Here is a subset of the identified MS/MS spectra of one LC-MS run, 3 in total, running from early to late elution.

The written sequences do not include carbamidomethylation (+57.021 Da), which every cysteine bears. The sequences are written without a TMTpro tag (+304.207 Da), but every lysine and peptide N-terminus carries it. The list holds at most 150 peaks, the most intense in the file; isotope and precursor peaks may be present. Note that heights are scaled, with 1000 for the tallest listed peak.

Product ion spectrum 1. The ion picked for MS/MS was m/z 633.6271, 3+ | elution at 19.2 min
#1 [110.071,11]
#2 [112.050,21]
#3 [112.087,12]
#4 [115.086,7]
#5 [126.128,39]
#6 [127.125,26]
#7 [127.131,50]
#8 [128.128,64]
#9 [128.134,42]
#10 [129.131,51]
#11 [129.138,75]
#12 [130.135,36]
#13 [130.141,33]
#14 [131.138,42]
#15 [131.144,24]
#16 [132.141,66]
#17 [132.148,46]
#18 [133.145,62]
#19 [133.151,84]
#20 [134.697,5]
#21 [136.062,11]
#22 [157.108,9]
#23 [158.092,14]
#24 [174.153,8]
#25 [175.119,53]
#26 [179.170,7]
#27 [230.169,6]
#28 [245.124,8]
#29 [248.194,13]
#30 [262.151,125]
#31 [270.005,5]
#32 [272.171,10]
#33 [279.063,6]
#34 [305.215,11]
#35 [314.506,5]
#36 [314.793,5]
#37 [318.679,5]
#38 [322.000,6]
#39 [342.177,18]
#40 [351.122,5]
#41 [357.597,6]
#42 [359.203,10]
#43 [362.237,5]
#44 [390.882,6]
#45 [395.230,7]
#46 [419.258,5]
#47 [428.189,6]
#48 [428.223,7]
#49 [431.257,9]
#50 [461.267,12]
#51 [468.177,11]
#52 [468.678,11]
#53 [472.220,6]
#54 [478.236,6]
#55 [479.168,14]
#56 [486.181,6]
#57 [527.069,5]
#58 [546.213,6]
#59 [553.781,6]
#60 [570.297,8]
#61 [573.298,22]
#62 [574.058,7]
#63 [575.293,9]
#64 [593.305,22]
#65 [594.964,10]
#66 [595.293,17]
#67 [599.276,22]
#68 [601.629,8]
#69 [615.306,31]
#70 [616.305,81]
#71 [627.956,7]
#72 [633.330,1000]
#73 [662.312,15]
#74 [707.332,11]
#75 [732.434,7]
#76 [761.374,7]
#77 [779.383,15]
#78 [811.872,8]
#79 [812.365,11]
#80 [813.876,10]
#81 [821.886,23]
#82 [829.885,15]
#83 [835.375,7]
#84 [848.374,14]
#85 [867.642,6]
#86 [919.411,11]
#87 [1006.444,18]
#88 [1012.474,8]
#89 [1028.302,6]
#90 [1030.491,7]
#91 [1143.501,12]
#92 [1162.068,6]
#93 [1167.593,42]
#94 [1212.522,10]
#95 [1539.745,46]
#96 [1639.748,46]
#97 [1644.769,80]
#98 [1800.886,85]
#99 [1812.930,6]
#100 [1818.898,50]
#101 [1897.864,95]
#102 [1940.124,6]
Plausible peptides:
1. QRS(ph)HSAGEVGEDSR - highly likely, 95%
PTMs: phosphorylation on S3 | Source protein: HECT-type E3 ubiquitin transferase (Hecw2, D4ADD3) | Position in protein: 1044-1057
Identified fragments: y2 at 262.151, reporter at 133.151, reporter at 129.138, reporter at 132.141, reporter at 128.128, reporter at 133.145, y1 at 175.119, reporter at 129.131, reporter at 127.131, b12-H3PO4 at 1539.745, reporter at 132.148, reporter at 131.138, reporter at 128.134, reporter at 126.128, reporter at 130.135, reporter at 130.141, reporter at 127.125, reporter at 131.144, y10 at 1006.444, y6 at 662.312, y1-NH3 at 158.092, y8 at 848.374, y11 at 1143.501, immonium R-NH3 at 112.087, immonium H at 110.071, y9 at 919.411, tag ion at 305.215, y12-H3PO4 at 1212.522, y1-H2O at 157.108, y2-NH3 at 245.124, b8-H3PO4^2+ at 570.297, precursor-NH3^3+ at 627.956, y5-NH3 at 546.213

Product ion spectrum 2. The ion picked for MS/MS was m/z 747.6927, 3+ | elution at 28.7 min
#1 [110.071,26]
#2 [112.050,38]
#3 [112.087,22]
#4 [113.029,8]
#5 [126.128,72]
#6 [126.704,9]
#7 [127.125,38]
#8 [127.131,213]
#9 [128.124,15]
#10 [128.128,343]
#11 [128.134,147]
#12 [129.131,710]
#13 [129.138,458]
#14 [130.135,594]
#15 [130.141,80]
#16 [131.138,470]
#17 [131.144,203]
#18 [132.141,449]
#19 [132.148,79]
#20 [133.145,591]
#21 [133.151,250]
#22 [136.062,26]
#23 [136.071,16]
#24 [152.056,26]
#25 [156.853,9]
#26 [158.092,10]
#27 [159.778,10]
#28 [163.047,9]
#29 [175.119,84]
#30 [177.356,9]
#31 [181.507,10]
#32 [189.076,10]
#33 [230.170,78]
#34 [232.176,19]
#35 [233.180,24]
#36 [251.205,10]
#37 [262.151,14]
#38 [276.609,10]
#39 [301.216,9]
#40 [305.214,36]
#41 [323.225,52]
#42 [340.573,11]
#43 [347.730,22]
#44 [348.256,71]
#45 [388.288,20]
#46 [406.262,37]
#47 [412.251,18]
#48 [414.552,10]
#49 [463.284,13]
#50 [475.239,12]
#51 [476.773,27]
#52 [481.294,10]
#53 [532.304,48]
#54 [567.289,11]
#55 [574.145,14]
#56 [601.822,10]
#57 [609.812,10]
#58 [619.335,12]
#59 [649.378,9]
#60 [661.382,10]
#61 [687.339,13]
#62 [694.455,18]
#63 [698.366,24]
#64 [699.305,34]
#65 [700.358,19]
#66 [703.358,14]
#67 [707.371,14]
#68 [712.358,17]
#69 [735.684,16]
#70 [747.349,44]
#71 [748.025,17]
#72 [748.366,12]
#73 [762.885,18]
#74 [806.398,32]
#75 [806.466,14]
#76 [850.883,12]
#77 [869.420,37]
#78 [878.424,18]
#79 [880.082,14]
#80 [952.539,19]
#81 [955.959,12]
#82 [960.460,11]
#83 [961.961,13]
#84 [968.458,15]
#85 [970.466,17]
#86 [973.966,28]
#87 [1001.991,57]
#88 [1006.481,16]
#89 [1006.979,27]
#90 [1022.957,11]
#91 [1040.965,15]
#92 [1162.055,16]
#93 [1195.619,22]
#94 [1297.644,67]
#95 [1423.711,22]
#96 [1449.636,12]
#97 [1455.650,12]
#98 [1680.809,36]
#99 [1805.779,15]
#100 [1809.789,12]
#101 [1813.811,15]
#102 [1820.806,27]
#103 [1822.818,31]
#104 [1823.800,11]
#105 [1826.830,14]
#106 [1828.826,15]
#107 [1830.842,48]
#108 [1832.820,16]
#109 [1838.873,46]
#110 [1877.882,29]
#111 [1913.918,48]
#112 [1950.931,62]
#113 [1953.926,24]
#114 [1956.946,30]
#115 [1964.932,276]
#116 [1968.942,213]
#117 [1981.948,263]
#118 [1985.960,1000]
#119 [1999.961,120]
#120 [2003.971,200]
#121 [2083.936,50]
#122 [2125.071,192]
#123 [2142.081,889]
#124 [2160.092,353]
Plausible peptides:
1. TGS(ph)STNNNEEEKSR - highly likely, 85%
2. something else - less likely, 15%
PTMs: phosphorylation on S3 | Source protein: Gamma-aminobutyric acid type B receptor subunit 1 (Gabbr1, Q9Z0U4) | Position in protein: 875-888
Identified fragments: reporter at 129.131, reporter at 130.135, reporter at 133.145, reporter at 131.138, reporter at 129.138, reporter at 132.141, reporter at 128.128, reporter at 133.151, reporter at 127.131, reporter at 131.144, reporter at 128.134, y1 at 175.119, reporter at 130.141, reporter at 132.148, reporter at 126.128, b3-H3PO4 at 532.304, reporter at 127.125, y13-H3PO4^2+ at 869.420, b1 at 406.262, tag ion at 305.214, y12-H3PO4 at 1680.809, b4-H2O at 699.305, y11^2+ at 806.398, y5^2+ at 476.773, y3^2+ at 347.730, y7 at 1195.619, y9 at 1423.711, immonium R-NH3 at 112.087, y5 at 952.539, y10^2+ at 762.885, y3 at 694.455, y4^2+ at 412.251, y9^2+ at 712.358, reporter at 128.124, y9-H2O^2+ at 703.358, y2 at 262.151, y4-NH3 at 806.466, b2 at 463.284, b4-H3PO4 at 619.335, b11-H3PO4 at 1449.636, y1-NH3 at 158.092

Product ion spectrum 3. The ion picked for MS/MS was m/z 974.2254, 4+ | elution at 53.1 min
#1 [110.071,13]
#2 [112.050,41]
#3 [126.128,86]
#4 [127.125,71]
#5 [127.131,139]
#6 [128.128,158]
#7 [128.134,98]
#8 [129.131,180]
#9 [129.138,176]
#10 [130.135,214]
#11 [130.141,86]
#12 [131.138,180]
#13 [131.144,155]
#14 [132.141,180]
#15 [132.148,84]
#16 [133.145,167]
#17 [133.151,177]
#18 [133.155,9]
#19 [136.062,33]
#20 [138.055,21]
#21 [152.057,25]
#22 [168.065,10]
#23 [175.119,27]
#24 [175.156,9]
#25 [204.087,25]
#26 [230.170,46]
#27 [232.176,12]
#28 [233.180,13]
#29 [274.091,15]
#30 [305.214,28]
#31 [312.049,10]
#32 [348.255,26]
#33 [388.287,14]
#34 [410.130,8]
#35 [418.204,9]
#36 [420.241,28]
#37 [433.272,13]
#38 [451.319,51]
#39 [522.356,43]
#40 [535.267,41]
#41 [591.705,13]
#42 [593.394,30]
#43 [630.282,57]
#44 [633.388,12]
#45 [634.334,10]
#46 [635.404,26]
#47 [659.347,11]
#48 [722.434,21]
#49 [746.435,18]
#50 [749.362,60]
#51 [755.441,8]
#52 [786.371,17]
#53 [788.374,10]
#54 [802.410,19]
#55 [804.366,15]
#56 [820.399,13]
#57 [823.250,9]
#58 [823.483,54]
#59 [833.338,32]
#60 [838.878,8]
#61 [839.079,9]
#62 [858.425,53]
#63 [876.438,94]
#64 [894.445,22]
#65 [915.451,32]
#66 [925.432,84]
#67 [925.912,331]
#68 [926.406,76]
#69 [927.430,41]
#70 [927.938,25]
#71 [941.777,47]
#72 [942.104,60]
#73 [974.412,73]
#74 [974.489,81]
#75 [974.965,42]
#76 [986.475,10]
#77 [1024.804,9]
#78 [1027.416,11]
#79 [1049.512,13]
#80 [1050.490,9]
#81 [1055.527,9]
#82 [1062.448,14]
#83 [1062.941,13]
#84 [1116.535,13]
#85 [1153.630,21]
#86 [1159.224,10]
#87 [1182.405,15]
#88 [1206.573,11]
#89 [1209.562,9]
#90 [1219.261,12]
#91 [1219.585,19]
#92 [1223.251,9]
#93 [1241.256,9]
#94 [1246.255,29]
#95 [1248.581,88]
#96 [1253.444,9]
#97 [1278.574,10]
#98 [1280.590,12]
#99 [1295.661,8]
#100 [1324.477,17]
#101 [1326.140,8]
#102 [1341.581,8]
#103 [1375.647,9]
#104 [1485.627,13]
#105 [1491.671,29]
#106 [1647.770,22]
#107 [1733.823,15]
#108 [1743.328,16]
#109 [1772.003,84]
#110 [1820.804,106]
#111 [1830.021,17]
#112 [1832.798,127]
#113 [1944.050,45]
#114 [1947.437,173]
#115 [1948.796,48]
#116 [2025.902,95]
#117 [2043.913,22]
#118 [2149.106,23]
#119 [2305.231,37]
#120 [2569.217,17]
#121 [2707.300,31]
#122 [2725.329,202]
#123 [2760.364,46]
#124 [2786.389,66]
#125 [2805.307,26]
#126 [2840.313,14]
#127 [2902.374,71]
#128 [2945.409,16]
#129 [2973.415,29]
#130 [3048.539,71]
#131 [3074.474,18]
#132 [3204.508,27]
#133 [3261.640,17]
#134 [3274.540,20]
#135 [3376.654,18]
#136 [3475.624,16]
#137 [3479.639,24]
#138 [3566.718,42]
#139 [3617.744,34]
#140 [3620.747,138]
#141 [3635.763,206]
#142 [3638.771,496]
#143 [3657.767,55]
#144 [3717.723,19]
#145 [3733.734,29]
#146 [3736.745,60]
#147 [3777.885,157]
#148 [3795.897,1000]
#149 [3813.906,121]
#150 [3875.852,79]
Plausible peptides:
1. DDVDATESAPADRHS(ph)GNGKEGSSVTEAAK - highly likely, 85%
2. something else - less likely, 15%
PTMs: phosphorylation on S15
Identified fragments: reporter at 130.135, reporter at 129.131, reporter at 132.141, reporter at 131.138, reporter at 133.151, reporter at 129.138, precursor^2+ at 1947.437, reporter at 133.145, reporter at 128.128, reporter at 131.144, reporter at 127.131, reporter at 128.134, reporter at 126.128, reporter at 130.141, reporter at 132.148, y12 at 1772.003, reporter at 127.125, b4 at 749.362, y5 at 823.483, y1 at 451.319, y2 at 522.356, b2 at 535.267, b15-H3PO4^2+ at 927.430, y17-H3PO4 at 2305.231, y3 at 593.394, b12 at 1491.671, tag ion at 305.214, b1 at 420.241, b15-H3PO4^2+ M+1 at 927.938, b13 at 1647.770, y4 at 722.434, y9 at 1153.630, b27-H3PO4 at 3274.540, y28-H3PO4 at 3376.654, y24 at 3074.474, y27-H3PO4 at 3261.640, b5 at 820.399, immonium H at 110.071, b3 at 634.334, reporter at 133.155, y15^2+ at 1055.527, b7 at 1050.490

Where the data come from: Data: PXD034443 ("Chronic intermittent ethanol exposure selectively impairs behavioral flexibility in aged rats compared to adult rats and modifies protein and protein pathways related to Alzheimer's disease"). The sample was taken from Rattus norvegicus. The sample: material: hippocampus; time: aged (70 weeks old at start); extract: phosphopeptide enrichment; tmt mix: ethanol gavage and water gavage rats; fraction: 11. The digest was prepared with trypsin. MS instrument: Q Exactive HF.